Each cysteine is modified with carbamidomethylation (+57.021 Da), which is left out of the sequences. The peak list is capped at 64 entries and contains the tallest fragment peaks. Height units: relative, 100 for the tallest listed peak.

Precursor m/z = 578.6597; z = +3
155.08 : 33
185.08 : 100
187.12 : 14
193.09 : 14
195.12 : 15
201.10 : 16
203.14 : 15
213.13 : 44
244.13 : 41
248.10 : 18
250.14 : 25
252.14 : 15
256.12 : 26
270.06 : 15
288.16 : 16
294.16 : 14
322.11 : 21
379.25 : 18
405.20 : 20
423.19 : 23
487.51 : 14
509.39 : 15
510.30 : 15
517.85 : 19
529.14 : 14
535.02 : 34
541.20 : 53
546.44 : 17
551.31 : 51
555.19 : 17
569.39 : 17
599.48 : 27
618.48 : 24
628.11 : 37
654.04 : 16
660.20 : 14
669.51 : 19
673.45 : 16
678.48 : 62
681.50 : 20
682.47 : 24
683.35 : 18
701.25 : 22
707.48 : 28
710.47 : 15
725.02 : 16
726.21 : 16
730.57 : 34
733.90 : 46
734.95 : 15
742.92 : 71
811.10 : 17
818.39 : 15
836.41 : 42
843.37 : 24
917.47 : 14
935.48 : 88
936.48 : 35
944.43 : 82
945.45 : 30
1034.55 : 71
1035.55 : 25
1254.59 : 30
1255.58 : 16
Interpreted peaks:
* 155.08 = y1 +K(+8.01)
* 256.12 = y2 +T
* 541.20 = y5 +PST
* 707.48 = y6 +R(+10.01)
* 836.41 = y7 +E
* 935.48 = y8 +V
* 1034.55 = y9 +V
* 517.85 = y9 2+
* 599.48 = y10 2+ +Y
* 1254.59 = y11 +G
* 628.11 = y11 2+
* 678.48 = y12 2+ +T
* 742.92 = y13 2+ +E
* 811.10 = y14 2+ +K(+8.01)
* 250.14 = b2 +LK(+8.01)
* 379.25 = b3 +E
* 818.39 = y7-H2O
* 917.47 = y8-H2O
* 669.51 = y12-H2O 2+
* 936.48 = y8 iso1
* 1035.55 = y9 iso1
* 1255.58 = y11 iso1
Call: LK(+8.01)ETGYVVER(+10.01)PSTTK(+8.01)
Est. probability: 99%
Other candidates: none
PTMs: a heavy SILAC label on K2, a heavy SILAC label on R10 and a heavy SILAC label on K15
Elemental formula: C57[13C]18H126N12[15N]8O25
Theoretical neutral mass: 1732.9570 Da
Precursor mass error: +0.2 ppm
Order not fixed by the main ion series: P11-T13

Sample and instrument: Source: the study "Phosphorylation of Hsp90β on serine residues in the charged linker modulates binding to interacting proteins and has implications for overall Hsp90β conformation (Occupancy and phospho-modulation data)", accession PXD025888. The sample derives from Homo sapiens. Mass spectrometer used: Orbitrap Fusion. Fragment m/z values are accurate only to about 0.5.